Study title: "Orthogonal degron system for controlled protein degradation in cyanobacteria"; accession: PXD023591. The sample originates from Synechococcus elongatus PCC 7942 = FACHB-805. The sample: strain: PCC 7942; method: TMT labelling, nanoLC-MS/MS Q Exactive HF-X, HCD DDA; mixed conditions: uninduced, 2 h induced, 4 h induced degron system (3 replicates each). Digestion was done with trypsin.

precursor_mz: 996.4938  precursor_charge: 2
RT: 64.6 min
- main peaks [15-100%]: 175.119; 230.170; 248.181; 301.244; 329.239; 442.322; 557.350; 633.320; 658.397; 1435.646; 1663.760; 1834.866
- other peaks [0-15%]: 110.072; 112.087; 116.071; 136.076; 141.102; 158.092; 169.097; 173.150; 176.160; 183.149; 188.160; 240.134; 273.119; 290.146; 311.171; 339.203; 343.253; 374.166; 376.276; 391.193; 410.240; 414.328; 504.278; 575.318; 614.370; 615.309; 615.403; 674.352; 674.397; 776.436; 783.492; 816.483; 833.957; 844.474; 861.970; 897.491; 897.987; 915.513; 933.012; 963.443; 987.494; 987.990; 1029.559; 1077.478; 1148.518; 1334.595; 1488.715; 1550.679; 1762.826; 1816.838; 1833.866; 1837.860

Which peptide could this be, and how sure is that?
[TMT6plex]-VIDTWANTNDELTDR
Conf.: 0.99

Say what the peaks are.
230.170 tag ion | 175.119 y1 | 329.239 b1 | 557.350 b3 | 301.244 a1 | 633.320 y5 | 1435.646 y12 | 1663.760 y14 | 658.397 b4 | 442.322 b2 | 844.474 b5 | 504.278 y4 | 987.990 precursor-NH3²⁺ | 1550.679 y13 | 1148.518 y10 | 915.513 b6 | 1029.559 b7 | 816.483 a5 | 1334.595 y11 | 158.092 y1-NH3 | 615.309 y5-H2O | 112.087 immonium R-NH3 | 374.166 y3-NH3 | 1077.478 y9 | 987.494 precursor-H2O²⁺ | 963.443 y8 | 391.193 y3 | 1488.715 b11 | 290.146 y2 | 414.328 a2 | 273.119 y2-NH3

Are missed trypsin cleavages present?
Zero.